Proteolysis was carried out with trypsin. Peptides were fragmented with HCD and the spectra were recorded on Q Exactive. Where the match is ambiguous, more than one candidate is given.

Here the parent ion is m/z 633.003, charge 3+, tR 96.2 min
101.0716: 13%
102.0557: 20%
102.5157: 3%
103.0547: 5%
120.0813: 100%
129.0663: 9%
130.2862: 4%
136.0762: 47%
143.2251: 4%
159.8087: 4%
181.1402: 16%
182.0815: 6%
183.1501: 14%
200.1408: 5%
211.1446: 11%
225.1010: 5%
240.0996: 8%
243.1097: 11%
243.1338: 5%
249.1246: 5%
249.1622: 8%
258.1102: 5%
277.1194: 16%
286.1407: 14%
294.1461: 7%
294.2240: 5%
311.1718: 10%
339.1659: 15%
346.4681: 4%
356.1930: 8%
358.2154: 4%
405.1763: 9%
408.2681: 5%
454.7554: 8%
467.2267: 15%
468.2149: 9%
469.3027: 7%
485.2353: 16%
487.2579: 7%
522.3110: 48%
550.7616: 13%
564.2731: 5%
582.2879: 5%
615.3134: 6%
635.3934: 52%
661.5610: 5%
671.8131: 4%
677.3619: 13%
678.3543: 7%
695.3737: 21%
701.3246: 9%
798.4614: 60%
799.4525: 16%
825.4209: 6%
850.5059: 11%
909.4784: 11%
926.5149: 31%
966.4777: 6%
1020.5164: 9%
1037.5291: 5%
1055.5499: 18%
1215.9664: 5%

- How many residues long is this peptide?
  It has 15 residues.

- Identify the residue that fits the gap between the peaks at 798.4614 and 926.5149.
  Difference 128.0535, in line with glutamine (Q) (residue mass 128.0586).

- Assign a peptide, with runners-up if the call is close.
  {"QNLEPLFEQYINNLR(+6)": 0.99}

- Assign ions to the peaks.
  a1 at 101.0716 | E immonium at 102.0557 | F immonium at 120.0813 | Y immonium at 136.0762 | y1 at 181.1402 | internal PL-CO at 183.1501 | internal PL at 211.1446 | b2-H2O at 225.1010 | internal EQ-H2O at 240.0996 | b2 at 243.1097 | internal LE at 243.1338 | internal FE-CO at 249.1246 | internal EQ at 258.1102 | internal FE at 277.1194 | y2 at 294.2240 | b3-NH3 at 339.1659 | b3 at 356.1930 | internal PLF at 358.2154 | internal FEQ at 405.1763 | y3 at 408.2681 | b4-H2O at 467.2267 | b4-NH3 at 468.2149 | b4 at 485.2353 | internal EPLF at 487.2579 | y4 at 522.3110 | b5-H2O at 564.2731 | b5 at 582.2879 | internal PLFEQ at 615.3134 | y5 at 635.3934 | b6-H2O at 677.3619 | b6-NH3 at 678.3543 | b6 at 695.3737 | y6 at 798.4614 | b7-NH3 at 825.4209 | y7-NH3 at 909.4784 | y7 at 926.5149 | y8 at 1055.5499

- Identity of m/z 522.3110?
  The signal at m/z 522.3110 corresponds to y4, namely the last 4 residues (NNLR), charge 1+.

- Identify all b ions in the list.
  b2, b3, b4, b5 and b6.